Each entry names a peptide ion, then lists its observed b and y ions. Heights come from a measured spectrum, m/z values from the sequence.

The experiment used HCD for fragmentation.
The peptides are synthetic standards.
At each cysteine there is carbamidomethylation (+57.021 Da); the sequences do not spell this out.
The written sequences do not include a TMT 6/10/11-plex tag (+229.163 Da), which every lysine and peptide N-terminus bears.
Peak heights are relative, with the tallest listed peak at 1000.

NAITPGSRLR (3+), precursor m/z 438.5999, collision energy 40
175.119(340) (y1)
266.172(10) (y4++)
288.203(60) (y2)
294.682(10) (y5++)
343.209(180) (y6++)
344.213(430) (b1)
393.733(40) (y7++)
415.250(1000) (b2)
444.304(10) (y3)
450.275(10) (y8++)
485.793(30) (y9++)
513.798(30) (b8++)
528.334(340) (b3)
531.336(10) (y4)
570.340(20) (b9++)
588.358(40) (y5)
629.382(60) (b4)
685.410(160) (y6)
786.458(60) (y7)
899.542(10) (y8)

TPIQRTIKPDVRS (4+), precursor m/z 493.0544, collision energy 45
106.050(20) (y1)
262.151(30) (y2)
287.153(20) (y5++)
331.218(630) (b1)
361.219(1000) (y3)
413.261(40) (b5++)
463.785(20) (b6++)
465.782(30) (y6++)
466.306(60) (b8+++)
498.657(20) (b9+++)
520.327(30) (b7++)
522.324(80) (y7++)
536.999(500) (b10+++)
541.355(170) (b3)
547.000(40) (y12+++)
572.848(50) (y8++)
573.299(70) (y5)
669.413(60) (b4)
1039.646(20) (b7)

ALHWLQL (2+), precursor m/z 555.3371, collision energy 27
260.160(310) (y2)
301.207(20) (b1)
369.218(630) (b4++)
373.245(80) (y3)
414.291(80) (b2)
425.760(560) (b5++)
489.790(1000) (b6++)
551.350(570) (b3)
559.324(40) (y4)
696.383(10) (y5)
737.430(240) (b4)
850.514(400) (b5)

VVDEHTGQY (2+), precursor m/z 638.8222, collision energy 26
310.140(80) (y2)
329.239(40) (b1)
367.161(30) (y3)
405.221(230) (b5++)
428.307(30) (b2)
455.745(340) (b6++)
468.209(110) (y4)
484.256(210) (b7++)
543.334(510) (b3)
548.285(1000) (b8++)
605.268(50) (y5)
672.377(280) (b4)
734.310(160) (y6)
809.435(390) (b5)
849.337(10) (y7)
910.483(100) (b6)
948.406(20) (y8)
967.505(90) (b7)